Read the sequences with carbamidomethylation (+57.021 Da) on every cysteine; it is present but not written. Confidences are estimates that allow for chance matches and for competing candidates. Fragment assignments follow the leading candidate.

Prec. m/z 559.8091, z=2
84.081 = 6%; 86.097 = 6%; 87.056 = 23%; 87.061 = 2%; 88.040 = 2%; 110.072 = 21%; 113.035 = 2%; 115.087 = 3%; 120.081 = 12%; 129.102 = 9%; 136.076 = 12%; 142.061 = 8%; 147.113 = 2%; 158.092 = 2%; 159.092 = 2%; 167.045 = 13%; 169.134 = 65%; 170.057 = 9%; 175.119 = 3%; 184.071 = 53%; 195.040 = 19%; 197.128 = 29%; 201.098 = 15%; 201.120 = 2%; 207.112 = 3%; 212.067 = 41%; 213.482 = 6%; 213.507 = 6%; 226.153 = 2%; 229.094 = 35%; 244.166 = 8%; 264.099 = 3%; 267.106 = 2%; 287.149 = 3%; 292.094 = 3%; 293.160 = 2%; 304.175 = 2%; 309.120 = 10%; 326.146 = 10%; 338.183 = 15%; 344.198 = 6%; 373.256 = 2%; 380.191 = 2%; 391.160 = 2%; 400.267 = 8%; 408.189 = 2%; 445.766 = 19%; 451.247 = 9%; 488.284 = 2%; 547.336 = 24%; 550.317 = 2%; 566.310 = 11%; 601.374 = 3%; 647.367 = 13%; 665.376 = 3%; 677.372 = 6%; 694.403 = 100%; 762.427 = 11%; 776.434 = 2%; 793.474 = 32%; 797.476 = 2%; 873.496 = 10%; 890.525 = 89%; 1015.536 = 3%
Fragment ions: 147.113 = y1, 244.166 = y2, 400.267 = y3, 547.336 = y4, 694.403 = y5, 793.474 = y6, 890.525 = y7, 445.766 = y7++, 229.094 = b2, 326.146 = b3, 129.102 = y1-H2O, 677.372 = y5-NH3, 873.496 = y7-NH3, 212.067 = b2-NH3, 309.120 = b3-NH3, 408.189 = b4-NH3, 87.056 = a1, 201.098 = a2, 169.134 = int. PV-CO, 197.128 = int. PV, 304.175 = int. FR, 344.198 = int. PVF, 451.247 = int. FFR, 550.317 = int. VFFR, 647.367 = int. PVFFR, 84.081 = Imm-K-NH3, 120.081 = Imm-F
Sequence: NNPVFFRPK [very high, 99%]
Mods: none
Formula: C53H79N15O12
Monoisotopic mass: 1117.6033 Da
Error: +0.3 ppm

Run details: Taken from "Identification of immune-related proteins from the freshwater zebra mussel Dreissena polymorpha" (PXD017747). The sample comes from Dreissena polymorpha. Digested with trypsin. Source instrument: Q Exactive HF.